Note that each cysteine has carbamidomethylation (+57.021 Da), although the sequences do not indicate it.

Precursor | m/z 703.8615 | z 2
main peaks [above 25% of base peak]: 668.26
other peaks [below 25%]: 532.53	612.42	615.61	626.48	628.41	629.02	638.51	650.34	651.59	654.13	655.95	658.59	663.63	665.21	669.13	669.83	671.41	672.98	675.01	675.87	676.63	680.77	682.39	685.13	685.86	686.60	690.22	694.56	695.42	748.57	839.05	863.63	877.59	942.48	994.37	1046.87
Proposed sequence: KTPLDLACEFGR
Chance of being right: 35%
Competing matches: none in contention
Neutral mass: 1405.708 Da
Fragment ions: y5 = 668.26; y5 13C = 669.13; parent-H2O^2+ = 694.56

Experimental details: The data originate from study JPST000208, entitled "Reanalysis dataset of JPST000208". Organism of origin: Homo sapiens. Recorded for this sample: material: cultured cells; health: colorectal cancer; mixed cell lines: SW480 (non-metastatic) and SW620 (metastatic). The protease here was trypsin. The mass spectrometer was LTQ Orbitrap Velos. Low-resolution MS/MS; allow 0.5 m/z on fragment masses.